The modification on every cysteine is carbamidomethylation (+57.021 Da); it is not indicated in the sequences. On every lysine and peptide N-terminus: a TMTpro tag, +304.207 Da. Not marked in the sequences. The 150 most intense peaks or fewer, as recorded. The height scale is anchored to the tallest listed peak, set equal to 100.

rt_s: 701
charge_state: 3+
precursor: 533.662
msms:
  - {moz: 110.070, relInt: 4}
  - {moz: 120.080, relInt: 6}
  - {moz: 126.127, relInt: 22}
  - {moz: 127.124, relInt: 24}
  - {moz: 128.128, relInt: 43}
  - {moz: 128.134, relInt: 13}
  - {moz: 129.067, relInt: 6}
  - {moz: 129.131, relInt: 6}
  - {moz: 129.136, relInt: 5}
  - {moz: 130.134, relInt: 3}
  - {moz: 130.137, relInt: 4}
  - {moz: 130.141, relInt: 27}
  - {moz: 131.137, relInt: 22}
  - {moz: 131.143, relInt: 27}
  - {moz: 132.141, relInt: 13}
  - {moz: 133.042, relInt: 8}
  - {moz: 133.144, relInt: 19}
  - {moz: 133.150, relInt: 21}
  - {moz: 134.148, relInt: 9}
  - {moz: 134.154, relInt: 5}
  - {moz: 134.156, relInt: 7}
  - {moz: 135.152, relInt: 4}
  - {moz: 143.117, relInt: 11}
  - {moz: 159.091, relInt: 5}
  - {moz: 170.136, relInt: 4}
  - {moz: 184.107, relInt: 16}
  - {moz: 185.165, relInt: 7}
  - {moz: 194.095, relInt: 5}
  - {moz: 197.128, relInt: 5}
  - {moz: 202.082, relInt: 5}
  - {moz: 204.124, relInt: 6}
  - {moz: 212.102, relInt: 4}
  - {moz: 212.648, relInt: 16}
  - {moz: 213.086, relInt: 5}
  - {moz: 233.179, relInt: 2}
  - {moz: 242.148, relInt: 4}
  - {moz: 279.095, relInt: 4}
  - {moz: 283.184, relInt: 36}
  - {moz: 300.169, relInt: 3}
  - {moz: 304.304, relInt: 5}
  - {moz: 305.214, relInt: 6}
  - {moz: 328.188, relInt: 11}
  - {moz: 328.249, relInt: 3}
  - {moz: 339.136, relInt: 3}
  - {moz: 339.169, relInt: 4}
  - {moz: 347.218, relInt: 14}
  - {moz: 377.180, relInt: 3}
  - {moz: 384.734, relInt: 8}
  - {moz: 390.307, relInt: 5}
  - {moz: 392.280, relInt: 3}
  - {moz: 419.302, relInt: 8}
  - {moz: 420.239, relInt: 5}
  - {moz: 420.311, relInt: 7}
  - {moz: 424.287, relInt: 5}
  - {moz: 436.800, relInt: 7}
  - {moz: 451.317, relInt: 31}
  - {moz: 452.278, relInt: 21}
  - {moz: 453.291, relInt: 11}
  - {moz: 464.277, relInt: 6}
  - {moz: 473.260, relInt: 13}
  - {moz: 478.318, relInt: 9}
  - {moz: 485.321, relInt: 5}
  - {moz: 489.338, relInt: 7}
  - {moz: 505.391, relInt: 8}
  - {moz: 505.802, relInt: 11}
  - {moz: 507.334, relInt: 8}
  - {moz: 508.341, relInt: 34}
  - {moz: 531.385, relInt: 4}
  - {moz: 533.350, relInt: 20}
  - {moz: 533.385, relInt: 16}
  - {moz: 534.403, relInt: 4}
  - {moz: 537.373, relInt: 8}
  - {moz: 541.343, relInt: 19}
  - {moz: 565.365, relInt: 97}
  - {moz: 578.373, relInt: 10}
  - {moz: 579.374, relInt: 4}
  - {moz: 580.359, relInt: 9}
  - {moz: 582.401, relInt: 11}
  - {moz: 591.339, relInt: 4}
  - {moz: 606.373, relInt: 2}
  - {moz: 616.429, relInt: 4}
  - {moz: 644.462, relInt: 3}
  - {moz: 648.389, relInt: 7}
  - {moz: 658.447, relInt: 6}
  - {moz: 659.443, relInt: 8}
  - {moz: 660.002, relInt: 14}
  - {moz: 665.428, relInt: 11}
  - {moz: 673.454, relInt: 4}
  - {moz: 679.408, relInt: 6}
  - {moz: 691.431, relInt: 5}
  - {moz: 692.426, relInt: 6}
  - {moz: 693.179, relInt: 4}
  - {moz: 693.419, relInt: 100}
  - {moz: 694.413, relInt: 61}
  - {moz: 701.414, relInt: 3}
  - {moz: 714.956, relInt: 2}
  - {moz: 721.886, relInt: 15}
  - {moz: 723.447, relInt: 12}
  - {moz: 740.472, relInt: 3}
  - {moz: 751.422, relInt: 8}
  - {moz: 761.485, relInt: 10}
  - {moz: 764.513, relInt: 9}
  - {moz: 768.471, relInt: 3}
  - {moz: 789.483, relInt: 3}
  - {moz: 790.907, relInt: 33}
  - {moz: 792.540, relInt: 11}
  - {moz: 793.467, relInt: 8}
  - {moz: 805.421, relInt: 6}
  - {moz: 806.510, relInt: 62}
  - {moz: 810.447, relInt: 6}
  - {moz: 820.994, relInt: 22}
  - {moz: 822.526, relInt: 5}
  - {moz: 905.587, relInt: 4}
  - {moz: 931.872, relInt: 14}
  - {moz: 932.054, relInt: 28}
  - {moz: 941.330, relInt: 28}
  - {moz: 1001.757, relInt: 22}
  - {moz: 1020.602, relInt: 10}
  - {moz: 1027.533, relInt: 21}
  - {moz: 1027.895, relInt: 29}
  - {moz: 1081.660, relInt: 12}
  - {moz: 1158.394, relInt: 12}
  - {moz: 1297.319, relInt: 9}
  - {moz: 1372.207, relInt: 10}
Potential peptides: {"FLQLVDAGK": "almost certain, 99%"}
Modified residues: only the fixed ones | Molecular formula: C62[13C]14H125N13[15N]4O19 | Theoretical neutral mass: 1597.9689 Da | Matched intensity: 48% | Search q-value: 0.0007 | Protein: Leucine-rich PPR motif-containing protein, mitochondrial (LRPPRC, P42704) | Location: 1258-1266 | Measured neutral mass: 1597.964 Da | Specificity: one end was not made by the enzyme | Stretches of unproven order: none
Labelled peaks:
- immonium F, 120.080
- reporter, 126.127
- reporter, 127.124
- reporter, 128.128
- reporter, 128.134
- reporter, 129.131
- reporter, 129.136
- reporter, 130.134
- reporter, 130.137
- reporter, 130.141
- reporter, 131.137
- reporter, 131.143
- reporter, 132.141
- reporter, 133.144
- reporter, 133.150
- reporter, 134.148
- reporter, 134.154
- reporter, 134.156
- reporter, 135.152
- tag ion, 305.214
- int LVD, 328.188
- a1, 424.287
- y1, 451.317
- b1, 452.278
- y2, 508.341
- a2, 537.373
- b2, 565.365
- a3, 665.428
- b3, 693.419
- y4, 694.413
- b4-17, 789.483
- y5, 793.467
- b4, 806.510
- b5, 905.587
- b6, 1020.602

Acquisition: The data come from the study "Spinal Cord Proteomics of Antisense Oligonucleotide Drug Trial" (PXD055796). The sample comes from Homo sapiens. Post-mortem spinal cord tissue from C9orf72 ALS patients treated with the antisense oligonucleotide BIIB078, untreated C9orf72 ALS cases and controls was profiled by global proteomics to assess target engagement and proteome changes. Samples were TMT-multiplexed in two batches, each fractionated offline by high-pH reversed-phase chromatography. The sample was digested using trypsin. Instrument: Orbitrap Astral; fragmentation: HCD.